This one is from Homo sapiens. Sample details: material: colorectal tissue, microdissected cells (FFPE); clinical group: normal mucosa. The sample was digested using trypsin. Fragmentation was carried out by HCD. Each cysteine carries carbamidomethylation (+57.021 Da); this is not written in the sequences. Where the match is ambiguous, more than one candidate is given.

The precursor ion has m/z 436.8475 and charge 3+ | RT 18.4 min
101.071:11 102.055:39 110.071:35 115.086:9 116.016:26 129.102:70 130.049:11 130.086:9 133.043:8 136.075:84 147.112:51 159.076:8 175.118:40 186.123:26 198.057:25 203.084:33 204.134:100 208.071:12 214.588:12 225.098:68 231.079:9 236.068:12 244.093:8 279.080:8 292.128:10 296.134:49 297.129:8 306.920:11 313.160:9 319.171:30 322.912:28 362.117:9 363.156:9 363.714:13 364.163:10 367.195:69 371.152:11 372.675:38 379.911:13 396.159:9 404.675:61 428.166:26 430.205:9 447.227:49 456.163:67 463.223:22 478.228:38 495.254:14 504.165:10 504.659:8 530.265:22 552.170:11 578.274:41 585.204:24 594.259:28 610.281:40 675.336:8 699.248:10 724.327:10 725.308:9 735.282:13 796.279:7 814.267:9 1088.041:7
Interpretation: SHACENDQYGK
Conf.: very strong
Formula: C52H77N17O21S
Calculated monoisotopic mass: 1307.5201 Da
Error: +0.5 ppm
Share of listed intensity explained: 54%
From protein: Prolow-density lipoprotein receptor-related protein 1 (LRP1, Q07954)
Taxon: Homo sapiens
Fragment assignments:
mz,ion
101.07,Imm-Q
102.06,Imm-E
110.07,Imm-H
129.10,y(1)-H2O
130.09,y(1)-NH3
133.04,Imm-C(cam)
136.08,Imm-Y
147.11,y(1)
186.12,y(2)-H2O
204.13,y(2)
225.10,b(2)
244.09,EN internal
292.13,QY internal
296.13,b(3)
297.13,y(5)-NH3^2+
367.20,y(3)
456.16,b(4)
478.23,y(4)-NH3
495.25,y(4)
585.20,b(5)
610.28,y(5)
699.25,b(6)
724.33,y(6)
814.27,b(7)